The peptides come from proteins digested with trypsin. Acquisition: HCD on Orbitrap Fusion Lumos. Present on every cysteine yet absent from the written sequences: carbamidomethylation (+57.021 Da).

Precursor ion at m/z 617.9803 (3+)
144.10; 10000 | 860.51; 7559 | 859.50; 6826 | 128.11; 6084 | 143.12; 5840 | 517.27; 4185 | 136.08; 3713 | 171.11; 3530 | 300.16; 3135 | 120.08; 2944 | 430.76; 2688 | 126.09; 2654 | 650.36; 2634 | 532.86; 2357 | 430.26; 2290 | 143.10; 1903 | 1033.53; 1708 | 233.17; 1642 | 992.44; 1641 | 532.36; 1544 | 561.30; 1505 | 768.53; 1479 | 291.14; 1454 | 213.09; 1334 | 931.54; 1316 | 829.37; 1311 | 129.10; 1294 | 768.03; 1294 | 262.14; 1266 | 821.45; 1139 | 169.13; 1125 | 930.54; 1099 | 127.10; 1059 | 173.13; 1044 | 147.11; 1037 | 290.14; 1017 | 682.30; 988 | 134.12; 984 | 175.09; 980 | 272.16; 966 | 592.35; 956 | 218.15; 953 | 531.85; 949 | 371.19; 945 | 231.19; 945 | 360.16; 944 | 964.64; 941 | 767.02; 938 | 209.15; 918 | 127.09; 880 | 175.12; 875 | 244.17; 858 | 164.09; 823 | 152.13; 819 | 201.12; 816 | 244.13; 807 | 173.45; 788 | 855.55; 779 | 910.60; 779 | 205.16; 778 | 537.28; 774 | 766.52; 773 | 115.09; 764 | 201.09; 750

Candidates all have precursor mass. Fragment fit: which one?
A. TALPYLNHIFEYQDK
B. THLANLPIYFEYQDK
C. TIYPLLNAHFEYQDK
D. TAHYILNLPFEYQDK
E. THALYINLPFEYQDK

B, that is, THLANLPIYFEYQDK. Matched b and y ion counts: 4 for A, 9 for B, 4 for C, 4 for D and 4 for E.

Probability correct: 99%
Assigned peaks:
ion	m/z
y_1	147.11
y_2	262.14
y_5	682.30
y_6	829.37
y_7	992.44
b_5	537.28
b_6	650.36
b_8	860.51
b_8(2+)	430.76
y_1-18	129.10
y_2-18	244.13
imm. F	120.08
imm. Y	136.08